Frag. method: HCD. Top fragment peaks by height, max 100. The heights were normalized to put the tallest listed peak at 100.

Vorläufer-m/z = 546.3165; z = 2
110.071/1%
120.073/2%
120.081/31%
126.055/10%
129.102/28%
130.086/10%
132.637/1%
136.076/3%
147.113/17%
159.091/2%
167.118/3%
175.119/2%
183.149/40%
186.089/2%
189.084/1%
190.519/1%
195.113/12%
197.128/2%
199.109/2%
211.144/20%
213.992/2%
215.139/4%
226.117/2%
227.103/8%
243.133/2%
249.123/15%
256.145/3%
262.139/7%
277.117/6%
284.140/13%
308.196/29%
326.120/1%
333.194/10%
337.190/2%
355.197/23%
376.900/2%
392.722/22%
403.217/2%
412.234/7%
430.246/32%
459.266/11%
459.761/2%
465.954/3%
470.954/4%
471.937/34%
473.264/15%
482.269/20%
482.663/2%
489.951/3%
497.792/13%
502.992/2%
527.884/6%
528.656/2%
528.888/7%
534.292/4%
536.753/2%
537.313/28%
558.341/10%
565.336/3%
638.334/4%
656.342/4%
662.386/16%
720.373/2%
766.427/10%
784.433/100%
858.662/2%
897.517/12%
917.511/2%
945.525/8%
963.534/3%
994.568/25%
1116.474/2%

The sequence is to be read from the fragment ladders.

The precursor is at m/z 546.3165, its charge is 2+, and its neutral mass is 1090.618 Da.

The y ions, taken from the C-terminus, build up from water plus a proton (19.018):
y1 147.113: +128.095 = K
y2 333.194: +186.081 = W
y3 430.246: +97.052 = P
y4 558.341: +128.095 = K
y6 784.433: +226.092 = perhaps E + P (order unknown)
y7 897.517: +113.084 = L/I
y8 994.568: +97.051 = P
From: last y ion; to: whole peptide (MH+); difference: 97.06 = P

We read the b series from the N-terminus, starting from a proton (1.007):
b2 195.113: +194.106 = tentatively P + P
b3 308.196: +113.083 = L/I
b5 534.292: +226.096 = perhaps E + P (order unknown)
b6 662.386: +128.094 = K
b8 945.525: +283.139 = perhaps P + W (order unknown)
The last b ion falls 128.09 short of MH+ minus water, which corresponds to K

Combined: PPL<226.096>KPWK. These steps give only the mass of each gap. L is written for L/I.

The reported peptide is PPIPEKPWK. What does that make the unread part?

226.096 = PE (calculated 226.095)
Calculated mass 1090.618 Da; observed 1090.618 Da.

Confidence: 99%
Annotation: 129.102 (y1-H2O) | 130.086 (y1-NH3) | 147.113 (y1) | 159.091 (immonium W) | 167.118 (a2) | 183.149 (internal-PI-CO) | 195.113 (b2) | 199.109 (internal-PE-CO) | 211.144 (internal-PI) | 227.103 (internal-PE) | 256.145 (internal-PW-CO) | 284.140 (internal-PW) | 308.196 (b3) | 333.194 (y2) | 337.190 (internal-PEK-H2O) | 355.197 (internal-PEK) | 392.722 (y6 2+) | 412.234 (y3-H2O) | 430.246 (y3) | 473.264 (b8 2+) | 497.792 (y8 2+) | 534.292 (b5) | 537.313 (p-H2O 2+) | 558.341 (y4) | 565.336 (internal-PIPEK) | 638.334 (internal-PEKPW) | 662.386 (b6) | 766.427 (y6-H2O) | 784.433 (y6) | 897.517 (y7) | 945.525 (b8) | 994.568 (y8)